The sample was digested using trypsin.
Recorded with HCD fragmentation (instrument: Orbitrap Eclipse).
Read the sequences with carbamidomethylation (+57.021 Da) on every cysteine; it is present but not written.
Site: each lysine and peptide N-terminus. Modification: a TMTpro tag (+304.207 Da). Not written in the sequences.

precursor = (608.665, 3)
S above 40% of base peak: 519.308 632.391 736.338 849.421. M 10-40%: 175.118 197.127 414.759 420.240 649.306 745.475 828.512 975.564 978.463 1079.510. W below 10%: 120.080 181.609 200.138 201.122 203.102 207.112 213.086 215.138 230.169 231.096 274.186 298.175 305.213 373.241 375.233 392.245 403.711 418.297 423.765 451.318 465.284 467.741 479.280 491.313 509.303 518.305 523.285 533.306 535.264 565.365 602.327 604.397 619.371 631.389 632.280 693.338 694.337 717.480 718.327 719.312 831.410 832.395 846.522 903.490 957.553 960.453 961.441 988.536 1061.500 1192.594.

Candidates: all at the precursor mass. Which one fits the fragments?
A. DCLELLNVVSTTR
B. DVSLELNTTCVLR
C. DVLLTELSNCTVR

C
Per candidate, the matched b and y ions number 2 for A, 3 for B and 16 for C.

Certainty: 0.99
Peak identities: 175.118 -> y1; 274.186 -> y2; 375.233 -> y3; 535.264 -> y4; 649.306 -> y5; 736.338 -> y6; 849.421 -> y7; 978.463 -> y8; 1079.510 -> y9; 1192.594 -> y10; 420.240 -> b1; 519.308 -> b2; 632.391 -> b3; 745.475 -> b4; 846.522 -> b5; 975.564 -> b6; 632.280 -> y5-NH3; 718.327 -> y6-H2O; 719.312 -> y6-NH3; 831.410 -> y7-H2O; 832.395 -> y7-NH3; 960.453 -> y8-H2O; 961.441 -> y8-NH3; 1061.500 -> y9-H2O; 828.512 -> b5-H2O; 957.553 -> b6-H2O; 392.245 -> a1; 491.313 -> a2; 604.397 -> a3; 717.480 -> a4; 197.127 -> internal-LT-H2O; 201.122 -> internal-LS; 203.102 -> internal-TE-CO; 213.086 -> internal-TE-H2O; 215.138 -> internal-LT; 231.096 -> internal-TE; 305.213 -> whole tag